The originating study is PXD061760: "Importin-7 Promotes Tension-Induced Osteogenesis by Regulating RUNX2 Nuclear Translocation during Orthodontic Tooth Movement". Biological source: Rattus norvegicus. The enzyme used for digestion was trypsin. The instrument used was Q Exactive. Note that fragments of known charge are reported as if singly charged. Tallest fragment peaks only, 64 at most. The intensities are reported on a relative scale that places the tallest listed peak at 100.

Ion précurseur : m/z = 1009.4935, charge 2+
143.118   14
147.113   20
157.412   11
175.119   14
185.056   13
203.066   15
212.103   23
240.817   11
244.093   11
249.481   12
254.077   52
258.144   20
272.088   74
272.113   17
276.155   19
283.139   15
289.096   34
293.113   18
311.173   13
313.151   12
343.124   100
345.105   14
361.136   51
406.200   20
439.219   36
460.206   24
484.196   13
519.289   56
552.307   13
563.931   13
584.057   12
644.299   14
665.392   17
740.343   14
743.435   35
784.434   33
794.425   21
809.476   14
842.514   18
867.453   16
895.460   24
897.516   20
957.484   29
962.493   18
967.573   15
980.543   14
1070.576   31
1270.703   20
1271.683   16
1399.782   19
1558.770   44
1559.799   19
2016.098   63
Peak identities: {"b4-H2O": 343.124, "b3-H2O": 272.088, "b4": 361.136, "y12": 1558.770, "y3": 439.219, "internal-C(cam)Q": 289.096, "y8": 1070.576, "y7": 957.484, "b5": 460.206, "y6": 794.425, "internal-LYE": 406.200, "y1": 147.113, "y2-H2O": 258.144, "y10": 1270.703, "y2": 276.155, "internal-YE": 293.113, "y5": 665.392, "b2": 203.066, "y4": 552.307, "b2-H2O": 185.056}
Proposed peptide: DSSAVC(cam)QSLLYELLYEK (prob. 99%)
Elemental formula: C89H140N20O31S; Mass error: +0.5 ppm; Matched intensity: 48%; Backbone bonds with an ion: 12 of 16; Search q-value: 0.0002; Protein match: ubiquitinyl hydrolase 1 (Otud4, A0ABK0LA32); Position in protein: 159-175; Measured neutral mass: 2016.972 Da; Order not fixed by the main ion series: D1-S2, S3-A4, C6-Q7, S8-L9